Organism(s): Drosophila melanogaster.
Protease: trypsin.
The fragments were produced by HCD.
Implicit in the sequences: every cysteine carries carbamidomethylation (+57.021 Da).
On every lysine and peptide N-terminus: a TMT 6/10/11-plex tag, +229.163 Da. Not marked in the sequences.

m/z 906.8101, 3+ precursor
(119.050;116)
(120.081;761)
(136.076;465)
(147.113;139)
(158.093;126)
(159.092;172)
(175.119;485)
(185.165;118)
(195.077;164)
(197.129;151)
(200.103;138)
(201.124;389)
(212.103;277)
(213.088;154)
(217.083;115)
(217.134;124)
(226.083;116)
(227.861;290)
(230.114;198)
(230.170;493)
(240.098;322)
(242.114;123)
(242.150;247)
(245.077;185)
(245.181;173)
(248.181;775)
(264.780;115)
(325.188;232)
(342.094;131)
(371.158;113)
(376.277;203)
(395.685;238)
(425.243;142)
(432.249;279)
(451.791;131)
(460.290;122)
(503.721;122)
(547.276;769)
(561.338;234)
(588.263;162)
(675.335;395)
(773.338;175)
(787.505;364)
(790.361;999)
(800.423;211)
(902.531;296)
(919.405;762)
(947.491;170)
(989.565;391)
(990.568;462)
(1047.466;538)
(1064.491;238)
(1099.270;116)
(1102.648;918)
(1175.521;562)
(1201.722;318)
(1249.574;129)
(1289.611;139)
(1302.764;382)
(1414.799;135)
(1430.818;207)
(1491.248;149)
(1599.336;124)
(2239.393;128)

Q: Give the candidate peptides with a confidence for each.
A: AMDQDEQQLQTVISDILTTALR (prob. 0.99)

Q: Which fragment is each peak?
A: 158.093: y1-NH3; 175.119: y1; 201.124: int TV; 212.103: int QT-H2O; 217.083: int DE-CO; 230.114: int QT; 230.170: tag ion; 242.150: int QL; 245.077: int DE; 432.249: b2; 460.290: y4; 547.276: b3; 561.338: y5; 675.335: b4; 773.338: b5-NH3; 787.505: y7; 790.361: b5; 902.531: y8; 919.405: b6; 989.565: y9; 990.568: y9 isotope; 1047.466: b7; 1102.648: y10; 1175.521: b8; 1201.722: y11; 1302.764: y12; 1430.818: y13

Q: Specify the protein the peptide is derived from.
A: Uncharacterized protein, isoform T (10737, B7YZL3), residues 311 to 332 (not unique: other genes encoding it, 2).

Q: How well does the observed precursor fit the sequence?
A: Since the calculated m/z is 906.8109, the error works out to -0.9 ppm.

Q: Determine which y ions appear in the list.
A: y1, y4, y5, y7, y8, y9, y10, y11, y12 and y13.

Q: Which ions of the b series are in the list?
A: b2, b3, b4, b5, b6, b7 and b8.